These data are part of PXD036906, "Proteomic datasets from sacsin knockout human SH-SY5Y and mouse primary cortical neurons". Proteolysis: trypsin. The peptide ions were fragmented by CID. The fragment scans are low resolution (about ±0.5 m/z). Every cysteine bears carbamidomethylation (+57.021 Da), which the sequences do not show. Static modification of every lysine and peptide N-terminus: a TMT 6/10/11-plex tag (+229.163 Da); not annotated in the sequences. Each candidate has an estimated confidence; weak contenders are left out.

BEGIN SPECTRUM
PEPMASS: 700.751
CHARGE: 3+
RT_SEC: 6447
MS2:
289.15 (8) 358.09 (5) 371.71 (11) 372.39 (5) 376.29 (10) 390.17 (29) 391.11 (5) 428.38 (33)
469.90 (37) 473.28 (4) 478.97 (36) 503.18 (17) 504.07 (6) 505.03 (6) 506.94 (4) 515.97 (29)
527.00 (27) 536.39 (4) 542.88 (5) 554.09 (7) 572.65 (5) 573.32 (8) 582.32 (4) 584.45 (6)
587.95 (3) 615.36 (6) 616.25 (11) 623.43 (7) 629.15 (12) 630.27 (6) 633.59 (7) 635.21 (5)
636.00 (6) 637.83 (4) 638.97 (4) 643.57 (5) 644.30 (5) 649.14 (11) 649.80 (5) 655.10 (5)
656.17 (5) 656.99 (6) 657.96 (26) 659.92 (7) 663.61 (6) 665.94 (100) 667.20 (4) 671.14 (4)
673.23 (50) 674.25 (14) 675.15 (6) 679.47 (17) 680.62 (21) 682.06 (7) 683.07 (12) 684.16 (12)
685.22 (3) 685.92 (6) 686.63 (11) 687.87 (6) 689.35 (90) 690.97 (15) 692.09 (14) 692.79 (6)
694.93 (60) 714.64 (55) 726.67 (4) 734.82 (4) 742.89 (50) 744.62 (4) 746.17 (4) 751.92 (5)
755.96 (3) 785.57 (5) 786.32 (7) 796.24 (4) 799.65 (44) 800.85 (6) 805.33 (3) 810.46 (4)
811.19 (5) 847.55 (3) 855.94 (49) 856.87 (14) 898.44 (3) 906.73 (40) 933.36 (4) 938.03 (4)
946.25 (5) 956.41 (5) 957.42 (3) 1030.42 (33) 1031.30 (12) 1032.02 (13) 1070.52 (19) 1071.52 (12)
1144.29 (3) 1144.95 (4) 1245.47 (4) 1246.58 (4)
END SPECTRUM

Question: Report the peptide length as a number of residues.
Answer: The peptide has 17 residues.

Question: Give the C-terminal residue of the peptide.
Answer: Arginine (R).

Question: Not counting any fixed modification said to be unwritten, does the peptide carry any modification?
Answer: No.

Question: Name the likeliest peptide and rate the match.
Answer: ATVQLLTNPFIGLLTNR
Confidence: 0.99
Other candidates: none

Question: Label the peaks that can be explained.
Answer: 289.15 y2, 371.71 b5(2+), 390.17 y3, 391.11 y3 iso1, 428.38 b6(2+), 473.28 a3, 503.18 y4, 504.07 y4 iso1, 515.97 y9(2+), 527.00 b8-H2O(2+), 616.25 y5, 623.43 y11(2+), 629.15 b4, 630.27 b4 iso1, 657.96 b10(2+), 673.23 y6, 674.25 y6 iso1, 694.93 precursor-H2O(3+), 714.64 b11(2+), 742.89 b12(2+), 786.32 y7, 799.65 b13(2+), 855.94 b14(2+), 906.73 b15(2+), 933.36 y8, 956.41 b7, 957.42 b7 iso1, 1030.42 y9, 1031.30 y9 iso1, 1070.52 b8, 1071.52 b8 iso1, 1245.47 y11

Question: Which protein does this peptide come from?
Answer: Synaptic vesicular amine transporter (Slc18a2, Q8BRU6), residues 142 to 158.